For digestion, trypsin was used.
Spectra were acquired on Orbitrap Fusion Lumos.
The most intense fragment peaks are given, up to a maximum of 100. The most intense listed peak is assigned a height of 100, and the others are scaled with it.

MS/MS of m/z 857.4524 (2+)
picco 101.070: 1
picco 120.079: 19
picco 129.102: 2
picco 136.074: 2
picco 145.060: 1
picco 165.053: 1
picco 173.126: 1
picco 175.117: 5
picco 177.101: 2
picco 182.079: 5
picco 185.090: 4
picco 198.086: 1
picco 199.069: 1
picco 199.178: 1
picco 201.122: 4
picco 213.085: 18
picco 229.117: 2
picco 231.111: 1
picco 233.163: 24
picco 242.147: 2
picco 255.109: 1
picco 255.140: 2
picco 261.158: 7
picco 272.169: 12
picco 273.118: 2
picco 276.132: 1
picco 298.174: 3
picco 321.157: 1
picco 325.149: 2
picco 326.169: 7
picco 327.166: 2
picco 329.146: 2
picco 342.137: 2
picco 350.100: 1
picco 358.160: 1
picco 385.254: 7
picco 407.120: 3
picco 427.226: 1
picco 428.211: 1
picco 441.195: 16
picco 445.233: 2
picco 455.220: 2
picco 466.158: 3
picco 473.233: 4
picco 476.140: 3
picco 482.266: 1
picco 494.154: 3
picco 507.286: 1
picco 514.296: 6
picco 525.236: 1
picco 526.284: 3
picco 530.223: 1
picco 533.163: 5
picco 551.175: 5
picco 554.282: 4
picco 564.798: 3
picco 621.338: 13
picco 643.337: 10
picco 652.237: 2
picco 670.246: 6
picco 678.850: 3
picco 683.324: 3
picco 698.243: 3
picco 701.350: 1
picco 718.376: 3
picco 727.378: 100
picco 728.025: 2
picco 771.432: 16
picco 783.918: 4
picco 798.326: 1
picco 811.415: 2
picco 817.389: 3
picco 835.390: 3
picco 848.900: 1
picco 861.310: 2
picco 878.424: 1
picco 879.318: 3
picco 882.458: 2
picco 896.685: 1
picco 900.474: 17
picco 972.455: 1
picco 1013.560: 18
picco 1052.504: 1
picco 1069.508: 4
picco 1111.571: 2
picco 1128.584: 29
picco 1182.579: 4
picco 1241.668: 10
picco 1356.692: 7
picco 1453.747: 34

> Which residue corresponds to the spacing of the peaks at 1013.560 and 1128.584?
Difference 115.024, in line with aspartate (D) (residue mass 115.027).

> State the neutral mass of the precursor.
1712.890 Da, where the mass equals 2 times (m/z − 1.00728).

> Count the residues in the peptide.
14 residues in total.

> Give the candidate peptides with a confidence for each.
FLPDIDLEKEEIPR (99%)

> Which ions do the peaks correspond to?
175.117 [y1], 272.169 [y2], 385.254 [y3], 514.296 [y4], 643.337 [y5], 771.432 [y6], 900.474 [y7], 1013.560 [y8], 507.286 [y8++], 1128.584 [y9], 564.798 [y9++], 1241.668 [y10], 621.338 [y10++], 1356.692 [y11], 678.850 [y11++], 1453.747 [y12], 727.378 [y12++], 783.918 [y13++], 261.158 [b2], 473.233 [b4], 701.350 [b6], 882.458 [y7-H2O], 718.376 [y12-H2O++], 233.163 [a2], 185.090 [int(PD-CO)], 201.122 [int(DI-CO)], 213.085 [int(PD)], 229.117 [int(DI)], 326.169 [int(LPD)], 358.160 [int(DLE)], 441.195 [int(PDID)], 554.282 [int(PDIDL)], 683.324 [int(PDIDLE)], 120.079 [Imm-F]

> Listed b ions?
b2, b4 and b6.

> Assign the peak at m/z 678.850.
Assignment for m/z 678.850: y11++, i.e. the last 11 residues (DIDLEKEEIPR), charge 2+.

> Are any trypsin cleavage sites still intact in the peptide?
The peptide has 1, after K9.

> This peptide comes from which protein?
Transitional endoplasmic reticulum ATPase (HNP85_001613, A0A8T4H7K9), residues 456 to 469 (shared; other genes: 9).